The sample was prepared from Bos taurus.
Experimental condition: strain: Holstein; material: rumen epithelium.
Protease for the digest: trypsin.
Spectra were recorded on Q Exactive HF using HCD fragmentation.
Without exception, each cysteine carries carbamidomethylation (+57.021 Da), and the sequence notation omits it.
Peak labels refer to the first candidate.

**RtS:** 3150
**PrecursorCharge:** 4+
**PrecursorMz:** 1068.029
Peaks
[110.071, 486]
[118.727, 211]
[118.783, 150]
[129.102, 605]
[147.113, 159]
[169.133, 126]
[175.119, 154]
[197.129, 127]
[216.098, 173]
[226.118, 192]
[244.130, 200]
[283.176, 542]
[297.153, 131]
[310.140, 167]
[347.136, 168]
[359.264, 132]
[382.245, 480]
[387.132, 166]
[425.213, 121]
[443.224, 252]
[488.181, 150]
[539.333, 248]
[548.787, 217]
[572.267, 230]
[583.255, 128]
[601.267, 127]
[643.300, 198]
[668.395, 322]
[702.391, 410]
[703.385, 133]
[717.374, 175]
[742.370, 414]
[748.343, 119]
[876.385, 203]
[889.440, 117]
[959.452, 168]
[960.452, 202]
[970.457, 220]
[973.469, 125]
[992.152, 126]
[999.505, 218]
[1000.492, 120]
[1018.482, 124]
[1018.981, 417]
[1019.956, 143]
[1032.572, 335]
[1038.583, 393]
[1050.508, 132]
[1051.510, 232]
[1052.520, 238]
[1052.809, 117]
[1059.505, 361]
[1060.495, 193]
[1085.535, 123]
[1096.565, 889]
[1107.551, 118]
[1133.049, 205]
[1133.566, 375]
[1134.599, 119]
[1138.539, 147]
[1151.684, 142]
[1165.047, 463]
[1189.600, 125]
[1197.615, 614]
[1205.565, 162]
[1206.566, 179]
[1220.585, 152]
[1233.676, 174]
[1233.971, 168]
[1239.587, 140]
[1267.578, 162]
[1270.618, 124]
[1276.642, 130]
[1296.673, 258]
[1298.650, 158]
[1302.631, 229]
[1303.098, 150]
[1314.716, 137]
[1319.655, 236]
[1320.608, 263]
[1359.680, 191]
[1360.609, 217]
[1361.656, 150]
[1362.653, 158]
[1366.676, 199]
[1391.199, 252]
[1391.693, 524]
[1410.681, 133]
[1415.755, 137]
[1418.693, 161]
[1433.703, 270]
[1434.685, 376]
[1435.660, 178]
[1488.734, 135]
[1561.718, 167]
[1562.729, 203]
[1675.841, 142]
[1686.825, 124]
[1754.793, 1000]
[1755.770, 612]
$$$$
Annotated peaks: 147.113 = y1 +K, 359.264 = y3 +VL, 668.395 = y6 +PPD, 999.505 = y9 +PM(ox)S, 1096.565 = y10 +P, 548.787 = y10²⁺, 1197.615 = y11 +T, 1296.673 = y12 +V, 717.374 = y13²⁺ +H, 1085.535 = y19²⁺, 1391.199 = y25²⁺, 443.224 = b4, 572.267 = b5 +E, 643.300 = b6 +A, 742.370 = b7 +V, 889.440 = b8 +F, 1018.482 = b9 +E, 1488.734 = b13, 1050.508 = b19²⁺, 1418.693 = b25²⁺, 129.102 = y1-H2O, 1032.572 = y10-CH4SO, 297.153 = b3-H2O, 425.213 = b4-H2O, 1754.793 = b16-NH3, 283.176 = int KPG, 310.140 = int PPD, 110.071 = imm H, 1391.693 = y25²⁺ M+1
Possible identities:
* ADKQEAVFENLDKPGETQVISYEMLHVTPPM(ox)SPPDVLK (prob. 90%)
Formula: C189H298N46O62S2
Calculated monoisotopic mass: 4268.1021 Da
Explained intensity: 39%
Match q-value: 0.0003